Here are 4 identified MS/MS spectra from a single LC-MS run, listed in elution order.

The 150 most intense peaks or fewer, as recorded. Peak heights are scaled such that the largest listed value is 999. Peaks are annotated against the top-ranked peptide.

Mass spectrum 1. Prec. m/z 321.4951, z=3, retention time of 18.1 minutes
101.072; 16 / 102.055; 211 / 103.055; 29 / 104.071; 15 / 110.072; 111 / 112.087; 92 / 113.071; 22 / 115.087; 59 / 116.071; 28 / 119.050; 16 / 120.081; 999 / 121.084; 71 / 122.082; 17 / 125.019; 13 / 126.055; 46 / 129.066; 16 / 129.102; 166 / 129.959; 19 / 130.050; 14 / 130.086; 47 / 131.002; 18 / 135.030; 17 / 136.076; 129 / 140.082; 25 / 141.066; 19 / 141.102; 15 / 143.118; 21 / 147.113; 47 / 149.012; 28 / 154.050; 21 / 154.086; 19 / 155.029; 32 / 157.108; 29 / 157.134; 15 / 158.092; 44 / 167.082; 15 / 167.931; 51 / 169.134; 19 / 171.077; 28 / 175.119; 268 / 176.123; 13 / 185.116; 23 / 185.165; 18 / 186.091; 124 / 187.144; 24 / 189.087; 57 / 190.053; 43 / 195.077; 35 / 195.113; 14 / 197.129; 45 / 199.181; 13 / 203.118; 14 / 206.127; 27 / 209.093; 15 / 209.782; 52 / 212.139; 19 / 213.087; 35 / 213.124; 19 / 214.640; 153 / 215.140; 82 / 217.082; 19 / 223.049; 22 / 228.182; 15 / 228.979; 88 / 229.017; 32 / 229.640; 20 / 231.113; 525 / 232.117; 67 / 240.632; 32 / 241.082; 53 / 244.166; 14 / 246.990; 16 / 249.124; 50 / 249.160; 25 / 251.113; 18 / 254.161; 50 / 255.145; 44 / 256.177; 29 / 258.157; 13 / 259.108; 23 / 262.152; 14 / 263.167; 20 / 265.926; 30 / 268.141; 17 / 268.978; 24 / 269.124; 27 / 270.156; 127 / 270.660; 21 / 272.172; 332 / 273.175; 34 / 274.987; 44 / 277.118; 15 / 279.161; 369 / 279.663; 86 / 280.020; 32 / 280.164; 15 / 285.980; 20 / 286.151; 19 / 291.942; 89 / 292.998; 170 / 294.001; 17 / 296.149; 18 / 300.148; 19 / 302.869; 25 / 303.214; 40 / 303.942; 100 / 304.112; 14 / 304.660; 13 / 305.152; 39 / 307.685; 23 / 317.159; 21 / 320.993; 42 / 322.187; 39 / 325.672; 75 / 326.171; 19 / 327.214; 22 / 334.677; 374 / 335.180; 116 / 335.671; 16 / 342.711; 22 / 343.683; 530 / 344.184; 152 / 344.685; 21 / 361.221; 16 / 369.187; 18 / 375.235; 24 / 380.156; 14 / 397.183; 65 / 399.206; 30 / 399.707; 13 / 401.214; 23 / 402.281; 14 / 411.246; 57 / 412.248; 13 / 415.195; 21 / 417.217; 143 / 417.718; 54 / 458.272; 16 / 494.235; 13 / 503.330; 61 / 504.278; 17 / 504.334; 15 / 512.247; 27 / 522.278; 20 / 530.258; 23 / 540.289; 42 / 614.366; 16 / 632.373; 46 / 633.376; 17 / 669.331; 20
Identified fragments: [(175.12, "y1 +R"), (272.17, "y2 +P"), (214.64, "y3 2+ +R"), (279.16, "y4 2+ +E"), (343.68, "y5 2+ +E"), (417.22, "y6 2+ +F"), (277.12, "b2 +EF"), (157.11, "y1-H2O"), (158.09, "y1-NH3"), (254.16, "y2-H2O"), (255.15, "y2-NH3"), (411.25, "y3-NH3"), (206.13, "y3-NH3 2+"), (540.29, "y4-NH3"), (270.16, "y4-H2O 2+"), (669.33, "y5-NH3"), (334.68, "y5-H2O 2+"), (259.11, "b2-H2O"), (102.06, "a1"), (249.12, "a2"), (258.16, "int(ER-CO)"), (268.14, "int(ER-H2O)"), (286.15, "int(ER)"), (397.18, "int(EER-H2O)"), (415.20, "int(EER)"), (512.25, "int(EERP)"), (112.09, "imm R-NH3"), (120.08, "imm F"), (121.08, "imm F iso1"), (176.12, "y1 iso1"), (215.14, "y3 2+ iso1"), (270.66, "y4-H2O 2+ iso1"), (273.18, "y2 iso1"), (279.66, "y4 2+ iso1"), (280.16, "y4 2+ iso2"), (335.18, "y5-H2O 2+ iso1"), (344.18, "y5 2+ iso1"), (344.69, "y5 2+ iso2"), (412.25, "y3-NH3 iso1"), (417.72, "y6 2+ iso1")]
Leading candidate: EFEERPR (99%)

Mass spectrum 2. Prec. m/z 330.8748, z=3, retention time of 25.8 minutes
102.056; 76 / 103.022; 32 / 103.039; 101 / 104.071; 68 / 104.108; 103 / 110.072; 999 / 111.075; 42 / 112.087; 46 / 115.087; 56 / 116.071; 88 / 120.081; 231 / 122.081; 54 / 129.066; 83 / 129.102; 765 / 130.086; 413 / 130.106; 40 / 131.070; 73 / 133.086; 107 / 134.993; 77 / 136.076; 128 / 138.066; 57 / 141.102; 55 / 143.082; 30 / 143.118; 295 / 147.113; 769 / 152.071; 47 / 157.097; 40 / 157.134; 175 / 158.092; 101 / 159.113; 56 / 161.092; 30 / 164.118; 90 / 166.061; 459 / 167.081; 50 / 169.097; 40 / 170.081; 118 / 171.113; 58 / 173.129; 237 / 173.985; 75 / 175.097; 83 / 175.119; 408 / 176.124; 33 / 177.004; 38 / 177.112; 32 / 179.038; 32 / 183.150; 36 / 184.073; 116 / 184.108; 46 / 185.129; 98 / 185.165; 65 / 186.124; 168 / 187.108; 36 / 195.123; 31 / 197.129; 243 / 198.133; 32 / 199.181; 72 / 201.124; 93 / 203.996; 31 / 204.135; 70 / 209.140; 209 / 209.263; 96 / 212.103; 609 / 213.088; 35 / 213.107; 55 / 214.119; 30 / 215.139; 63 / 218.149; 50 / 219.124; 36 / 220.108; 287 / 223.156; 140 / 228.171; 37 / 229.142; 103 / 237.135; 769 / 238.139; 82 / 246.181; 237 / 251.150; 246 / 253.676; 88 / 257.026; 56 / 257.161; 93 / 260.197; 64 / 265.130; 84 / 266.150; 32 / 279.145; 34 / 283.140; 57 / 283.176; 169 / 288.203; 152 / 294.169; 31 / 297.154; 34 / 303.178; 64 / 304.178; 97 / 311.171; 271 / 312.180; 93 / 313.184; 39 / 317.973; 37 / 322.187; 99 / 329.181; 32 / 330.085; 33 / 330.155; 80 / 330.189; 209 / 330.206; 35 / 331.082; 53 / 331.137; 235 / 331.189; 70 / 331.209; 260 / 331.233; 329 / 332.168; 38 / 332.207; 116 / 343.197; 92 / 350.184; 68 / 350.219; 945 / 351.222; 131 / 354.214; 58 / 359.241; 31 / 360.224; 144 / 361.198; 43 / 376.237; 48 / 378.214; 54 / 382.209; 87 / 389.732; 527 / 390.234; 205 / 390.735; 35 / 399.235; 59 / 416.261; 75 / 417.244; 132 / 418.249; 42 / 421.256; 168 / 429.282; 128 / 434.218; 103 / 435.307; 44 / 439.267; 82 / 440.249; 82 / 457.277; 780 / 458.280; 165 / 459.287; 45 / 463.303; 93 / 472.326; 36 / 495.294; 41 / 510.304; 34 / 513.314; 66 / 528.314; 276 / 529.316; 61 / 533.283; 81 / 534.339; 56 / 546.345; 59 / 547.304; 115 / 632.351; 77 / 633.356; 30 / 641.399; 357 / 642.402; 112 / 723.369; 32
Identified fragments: [(147.11, "y1 +K"), (246.18, "y2 +V"), (360.22, "y3 +N"), (457.28, "y4 +P"), (229.14, "y4 2+"), (528.31, "y5 +A"), (641.40, "y6 +L"), (389.73, "y7 2+ +H"), (439.27, "y8 2+ +V"), (350.22, "b3 +IVH"), (463.30, "b4 +L"), (534.34, "b5 +A"), (129.10, "y1-H2O"), (130.09, "y1-NH3"), (228.17, "y2-H2O"), (343.20, "y3-NH3"), (440.25, "y4-NH3"), (185.17, "a2"), (435.31, "a4"), (283.14, "int(APN)"), (311.17, "int(PNV)"), (322.19, "int(HLA)"), (382.21, "int(APNV)"), (421.26, "int(VHLA)"), (110.07, "imm H"), (111.08, "imm H iso1"), (130.11, "y1-H2O iso1"), (351.22, "b3 iso1"), (390.23, "y7 2+ iso1"), (390.74, "y7 2+ iso2"), (458.28, "y4 iso1"), (459.29, "y4 iso2"), (529.32, "y5 iso1"), (642.40, "y6 iso1")]
Leading candidate: IVHLAPNVK (99%)

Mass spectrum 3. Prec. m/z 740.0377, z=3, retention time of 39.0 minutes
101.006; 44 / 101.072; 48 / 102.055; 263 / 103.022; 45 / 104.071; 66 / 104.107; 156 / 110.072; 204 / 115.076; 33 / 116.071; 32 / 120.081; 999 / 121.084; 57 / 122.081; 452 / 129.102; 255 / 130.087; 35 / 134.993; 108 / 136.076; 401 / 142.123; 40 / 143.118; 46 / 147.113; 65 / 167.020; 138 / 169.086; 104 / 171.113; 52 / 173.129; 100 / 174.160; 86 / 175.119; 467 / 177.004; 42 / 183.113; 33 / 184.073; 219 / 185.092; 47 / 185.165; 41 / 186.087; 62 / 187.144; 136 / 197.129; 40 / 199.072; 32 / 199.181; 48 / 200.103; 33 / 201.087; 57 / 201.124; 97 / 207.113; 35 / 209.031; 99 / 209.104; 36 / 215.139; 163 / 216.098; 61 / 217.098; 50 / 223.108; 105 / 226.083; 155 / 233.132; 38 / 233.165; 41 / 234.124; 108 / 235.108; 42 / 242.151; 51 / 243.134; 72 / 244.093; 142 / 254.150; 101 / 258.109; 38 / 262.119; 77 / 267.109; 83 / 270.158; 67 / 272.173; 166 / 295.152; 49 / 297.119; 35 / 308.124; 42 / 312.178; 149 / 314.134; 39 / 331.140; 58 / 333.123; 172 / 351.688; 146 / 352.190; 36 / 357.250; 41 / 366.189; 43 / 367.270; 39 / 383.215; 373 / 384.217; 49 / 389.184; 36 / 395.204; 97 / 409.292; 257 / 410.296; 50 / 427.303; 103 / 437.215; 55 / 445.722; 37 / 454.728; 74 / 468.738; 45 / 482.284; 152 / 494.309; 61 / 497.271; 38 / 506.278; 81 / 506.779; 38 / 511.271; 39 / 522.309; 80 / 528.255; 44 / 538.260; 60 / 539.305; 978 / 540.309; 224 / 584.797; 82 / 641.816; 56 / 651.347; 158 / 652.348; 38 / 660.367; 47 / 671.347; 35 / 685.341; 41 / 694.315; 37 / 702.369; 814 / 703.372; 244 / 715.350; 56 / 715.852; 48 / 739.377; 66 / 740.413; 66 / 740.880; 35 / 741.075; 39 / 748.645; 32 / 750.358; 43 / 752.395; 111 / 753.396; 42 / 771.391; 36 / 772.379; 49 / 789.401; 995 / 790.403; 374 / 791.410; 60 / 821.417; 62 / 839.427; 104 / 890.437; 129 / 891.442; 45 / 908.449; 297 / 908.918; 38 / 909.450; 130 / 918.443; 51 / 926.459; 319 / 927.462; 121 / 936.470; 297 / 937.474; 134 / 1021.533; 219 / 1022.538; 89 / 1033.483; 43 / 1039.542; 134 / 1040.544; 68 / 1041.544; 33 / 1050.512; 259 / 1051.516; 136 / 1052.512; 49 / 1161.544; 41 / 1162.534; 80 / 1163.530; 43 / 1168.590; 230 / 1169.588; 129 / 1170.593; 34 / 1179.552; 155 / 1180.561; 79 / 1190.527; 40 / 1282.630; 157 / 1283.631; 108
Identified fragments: [(175.12, "y1 +R"), (312.18, "y2 +H"), (383.22, "y3 +A"), (482.28, "y4 +V"), (539.31, "y5 +G"), (270.16, "y5 2+"), (702.37, "y6 +Y"), (351.69, "y6 2+"), (789.40, "y7 +S"), (395.20, "y7 2+"), (936.47, "y8 +F"), (468.74, "y8 2+"), (1050.51, "y9 +N"), (1179.55, "y10 +E"), (215.14, "b2 +LT"), (522.31, "b5 +GLH"), (651.35, "b6 +E"), (752.40, "b7 +T"), (839.43, "b8 +S"), (926.46, "b9 +S"), (1039.54, "b10 +I"), (1168.59, "b11 +E"), (584.80, "b11 2+"), (1282.63, "b12 +N"), (641.82, "b12 2+"), (715.35, "b13 2+ +F"), (918.44, "b17 2+"), (295.15, "y2-NH3"), (366.19, "y3-NH3"), (233.13, "y4-NH3 2+"), (685.34, "y6-NH3"), (771.39, "y7-H2O"), (772.38, "y7-NH3"), (1033.48, "y9-NH3"), (1161.54, "y10-H2O"), (1162.53, "y10-NH3"), (908.92, "y16-NH3 2+"), (197.13, "b2-H2O"), (254.15, "b3-H2O"), (821.42, "b8-H2O"), (908.45, "b9-H2O"), (454.73, "b9-H2O 2+"), (1021.53, "b10-H2O"), (511.27, "b10-H2O 2+"), (750.36, "b14-NH3 2+"), (187.14, "a2"), (494.31, "a5"), (143.12, "int(GL-CO)"), (171.11, "int(GL)"), (173.13, "int(SI-CO)"), (183.11, "int(SI-H2O)"), (201.12, "int(SI)"), (207.11, "int(FS-CO)"), (209.10, "int(AH)"), (216.10, "int(EN-CO)"), (217.10, "int(FS-H2O)"), (226.08, "int(EN-H2O)"), (234.12, "int(NF-CO)"), (235.11, "int(FS)"), (243.13, "int(IE)"), (244.09, "int(EN)"), (262.12, "int(NF)"), (267.11, "int(HE)"), (308.12, "int(SYG)"), (437.22, "int(GLHE)"), (102.06, "imm E"), (110.07, "imm H"), (120.08, "imm F"), (136.08, "imm Y"), (121.08, "imm F iso1"), (352.19, "y6 2+ iso1"), (384.22, "y3 iso1"), (540.31, "y5 iso1"), (652.35, "b6 iso1"), (703.37, "y6 iso1"), (715.85, "b13 2+ iso1"), (753.40, "b7 iso1"), (790.40, "y7 iso1"), (791.41, "y7 iso2"), (909.45, "b9-H2O iso1"), (927.46, "b9 iso1"), (937.47, "y8 iso1"), (1022.54, "b10-H2O iso1"), (1040.54, "b10 iso1"), (1041.54, "b10 iso2"), (1051.52, "y9 iso1"), (1052.51, "y9 iso2"), (1163.53, "y10-NH3 iso1"), (1169.59, "b11 iso1"), (1170.59, "b11 iso2"), (1180.56, "y10 iso1"), (1283.63, "b12 iso1")]
Leading candidate: LTGLHETSSIENFSYGVAHR (99%)

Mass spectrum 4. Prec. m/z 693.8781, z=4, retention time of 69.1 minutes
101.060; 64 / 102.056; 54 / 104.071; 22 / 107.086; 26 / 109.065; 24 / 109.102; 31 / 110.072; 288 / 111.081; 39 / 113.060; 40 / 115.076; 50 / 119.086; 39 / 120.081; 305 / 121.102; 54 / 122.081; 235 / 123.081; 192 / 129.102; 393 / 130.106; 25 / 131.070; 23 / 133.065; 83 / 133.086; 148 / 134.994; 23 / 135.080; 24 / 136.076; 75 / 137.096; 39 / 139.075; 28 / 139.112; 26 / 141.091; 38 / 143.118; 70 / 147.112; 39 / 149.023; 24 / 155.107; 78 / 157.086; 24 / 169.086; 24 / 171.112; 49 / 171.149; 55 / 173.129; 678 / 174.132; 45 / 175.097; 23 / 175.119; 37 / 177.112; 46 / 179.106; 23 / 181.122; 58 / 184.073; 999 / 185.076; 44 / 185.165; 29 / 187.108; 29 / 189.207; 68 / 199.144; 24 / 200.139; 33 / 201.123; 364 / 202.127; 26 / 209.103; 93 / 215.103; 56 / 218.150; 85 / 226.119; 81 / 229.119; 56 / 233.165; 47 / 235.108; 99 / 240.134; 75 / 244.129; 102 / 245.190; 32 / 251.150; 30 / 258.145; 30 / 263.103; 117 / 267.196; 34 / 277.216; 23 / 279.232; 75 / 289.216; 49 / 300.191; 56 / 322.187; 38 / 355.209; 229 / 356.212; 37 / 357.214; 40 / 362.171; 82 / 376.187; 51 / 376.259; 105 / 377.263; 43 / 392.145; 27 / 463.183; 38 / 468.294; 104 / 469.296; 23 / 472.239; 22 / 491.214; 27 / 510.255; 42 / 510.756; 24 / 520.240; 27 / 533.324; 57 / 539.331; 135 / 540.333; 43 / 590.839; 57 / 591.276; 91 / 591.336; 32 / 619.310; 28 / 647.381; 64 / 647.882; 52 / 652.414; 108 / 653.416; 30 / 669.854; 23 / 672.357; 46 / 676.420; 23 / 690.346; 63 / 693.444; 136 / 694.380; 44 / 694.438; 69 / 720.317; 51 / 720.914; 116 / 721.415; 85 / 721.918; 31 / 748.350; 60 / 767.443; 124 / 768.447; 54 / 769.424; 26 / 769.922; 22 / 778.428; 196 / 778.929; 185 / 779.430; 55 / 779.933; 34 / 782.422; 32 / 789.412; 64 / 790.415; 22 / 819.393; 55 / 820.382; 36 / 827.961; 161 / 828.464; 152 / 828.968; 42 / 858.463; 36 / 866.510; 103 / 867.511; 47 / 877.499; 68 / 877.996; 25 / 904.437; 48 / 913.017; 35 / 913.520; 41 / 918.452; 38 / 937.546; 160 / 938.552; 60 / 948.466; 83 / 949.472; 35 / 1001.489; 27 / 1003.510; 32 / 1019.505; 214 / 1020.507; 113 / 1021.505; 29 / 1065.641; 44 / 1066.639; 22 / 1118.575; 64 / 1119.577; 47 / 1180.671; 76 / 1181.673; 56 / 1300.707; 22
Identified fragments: [(147.11, "y1 +K"), (218.15, "y2 +A"), (355.21, "y3 +H"), (468.29, "y4 +I"), (539.33, "y5 +A"), (652.41, "y6 +I"), (767.44, "y7 +D"), (866.51, "y8 +V"), (937.55, "y9 +A"), (1065.64, "y10 +K"), (533.32, "y10 2+"), (1180.67, "y11 +D"), (590.84, "y11 2+"), (647.38, "y12 2+ +I"), (720.91, "y13 2+ +F"), (778.43, "y14 2+ +D"), (827.96, "y15 2+ +V"), (877.50, "y16 2+ +V"), (913.02, "y17 2+ +A"), (201.12, "b2 +SL"), (300.19, "b3 +V"), (672.36, "b6 +EKD"), (948.47, "b8 +FE"), (1019.51, "b9 +A"), (510.26, "b9 2+"), (1118.58, "b10 +V"), (129.10, "y1-H2O"), (200.14, "y2-H2O"), (769.42, "y14-H2O 2+"), (1001.49, "b9-H2O"), (173.13, "a2"), (143.12, "int(AV-CO)"), (171.11, "int(AV)"), (171.15, "int(VV-CO)"), (187.11, "int(VD-CO)"), (199.14, "int(VV)"), (209.10, "int(HA)"), (215.10, "int(VD)"), (229.12, "int(VE)"), (235.11, "int(DF-CO)"), (240.13, "int(EK-H2O)"), (244.13, "int(KD)"), (251.15, "int(IH)"), (258.15, "int(EK)"), (263.10, "int(DF)"), (322.19, "int(AIH)"), (357.21, "int(VEK)"), (362.17, "int(VDF)"), (376.19, "int(DFI)"), (392.15, "int(DFE)"), (463.18, "int(DFEA)"), (472.24, "int(VEKD)"), (491.21, "int(DFID)"), (520.24, "int(EKDF)"), (102.06, "imm E"), (110.07, "imm H"), (120.08, "imm F"), (130.11, "y1-H2O iso1"), (174.13, "a2 iso1"), (202.13, "b2 iso1"), (356.21, "y3 iso1"), (469.30, "y4 iso1"), (510.76, "b9 2+ iso1"), (540.33, "y5 iso1"), (591.34, "y11 2+ iso1"), (647.88, "y12 2+ iso1"), (653.42, "y6 iso1"), (721.42, "y13 2+ iso1"), (721.92, "y13 2+ iso2"), (768.45, "y7 iso1"), (769.92, "y14-H2O 2+ iso1"), (778.93, "y14 2+ iso1"), (779.43, "y14 2+ iso2"), (779.93, "y14 2+ iso3"), (828.46, "y15 2+ iso1"), (828.97, "y15 2+ iso2"), (867.51, "y8 iso1"), (878.00, "y16 2+ iso1"), (913.52, "y17 2+ iso1"), (938.55, "y9 iso1"), (949.47, "b8 iso1"), (1020.51, "b9 iso1"), (1021.51, "b9 iso2"), (1066.64, "y10 iso1"), (1119.58, "b10 iso1"), (1181.67, "y11 iso1")]
Leading candidate: SLVEKDFEAVVDFIDKAVDIAIHAK (99%)

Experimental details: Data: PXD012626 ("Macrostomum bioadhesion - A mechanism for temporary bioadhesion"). Derived from Macrostomum lignano. Sample conditions: strain: DV1. Proteins were digested with trypsin. Spectra were recorded on Q Exactive using HCD fragmentation.